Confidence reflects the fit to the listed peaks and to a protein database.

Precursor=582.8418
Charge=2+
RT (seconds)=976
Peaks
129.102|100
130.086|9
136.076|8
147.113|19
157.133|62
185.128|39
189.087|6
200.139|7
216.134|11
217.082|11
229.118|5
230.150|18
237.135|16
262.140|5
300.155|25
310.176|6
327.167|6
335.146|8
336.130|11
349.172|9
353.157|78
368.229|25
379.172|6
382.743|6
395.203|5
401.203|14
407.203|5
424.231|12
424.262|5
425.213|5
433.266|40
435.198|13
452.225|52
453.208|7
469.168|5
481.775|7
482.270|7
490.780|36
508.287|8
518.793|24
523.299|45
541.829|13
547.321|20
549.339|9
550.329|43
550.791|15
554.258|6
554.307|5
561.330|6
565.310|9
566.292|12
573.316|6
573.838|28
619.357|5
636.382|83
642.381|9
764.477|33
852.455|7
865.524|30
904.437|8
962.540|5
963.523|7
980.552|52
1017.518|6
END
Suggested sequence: ALDTKIGRYK
Confidence: very strong, 99%
Mods: none
Elemental formula: C52H89N15O15
Bonds covered: 8 of 9
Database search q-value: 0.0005
Protein match: SWI/SNF-related matrix-associated actin-dependent regulator of chromatin subfamily A member 5 (SMARCA5, O60264)
Ion assignments:
- 129.102: y1-H2O
- 130.086: y1-NH3
- 136.076: Imm-Y
- 147.113: y1
- 157.133: a2
- 185.128: b2
- 189.087: internal DT-CO
- 217.082: internal DT
- 229.118: internal LD
- 230.150: internal TK
- 300.155: b3
- 310.176: y2
- 382.743: y6++
- 401.203: b4
- 424.262: y7-H2O++
- 433.266: y7++
- 481.775: y8-H2O++
- 482.270: y8-NH3++
- 490.780: y8++
- 523.299: y4
- 547.321: y9++
- 573.838: precursor-H2O++
- 619.357: y5-NH3
- 636.382: y5
- 642.381: b6
- 764.477: y6
- 865.524: y7
- 962.540: y8-H2O
- 963.523: y8-NH3
- 980.552: y8

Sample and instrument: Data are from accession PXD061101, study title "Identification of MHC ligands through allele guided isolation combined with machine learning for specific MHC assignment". Sample organism: Homo sapiens. The study tests how the acetonitrile concentration used to elute MHC class I ligands from C18 cartridges changes which ligands are recovered, including modified peptides and allele-specific ligands. Immunoprecipitated MHC eluates from one cell line lysate were split and eluted with 5%, 20%, 35%, 50% acetonitrile or a sequential mix. The data also support a new MHC class I ligand prediction algorithm. Experimental condition: strain: LP-1; material: cell line MHC class I immunopeptides; extract: 35% acetonitrile C18 elution. Protease: none. Precursors were fragmented using HCD; instrument: Q Exactive.